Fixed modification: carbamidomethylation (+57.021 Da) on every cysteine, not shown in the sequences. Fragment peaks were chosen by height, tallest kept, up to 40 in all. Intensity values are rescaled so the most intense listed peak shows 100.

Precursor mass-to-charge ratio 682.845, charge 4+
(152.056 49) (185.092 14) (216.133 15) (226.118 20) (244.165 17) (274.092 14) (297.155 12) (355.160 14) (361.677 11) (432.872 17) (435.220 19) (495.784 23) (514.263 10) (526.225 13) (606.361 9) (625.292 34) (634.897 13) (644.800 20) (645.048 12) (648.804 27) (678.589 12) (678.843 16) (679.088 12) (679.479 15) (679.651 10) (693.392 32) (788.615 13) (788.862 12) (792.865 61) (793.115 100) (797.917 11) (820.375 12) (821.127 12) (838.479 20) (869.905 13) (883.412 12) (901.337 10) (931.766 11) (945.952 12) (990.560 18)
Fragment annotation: 244.165 = y2; 355.160 = internal PQE; 435.220 = internal SISF; 495.784 = y9++; 526.225 = internal PQENG; 606.361 = y5; 678.589 = prec-NH3++++; 678.843 = prec-NH3++++ isotope; 679.088 = prec-NH3++++ 2nd isotope; 693.392 = y6; 838.479 = b7; 869.905 = b15++; 945.952 = y17++; 990.560 = y9
Top hit: KQKPQEVPQENGMEDPSISFSKPK
Estimated probability: 0.60
Measured neutral mass: 2727.351 Da

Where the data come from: The peptides result from digestion with trypsin. The peptide ions were fragmented by HCD.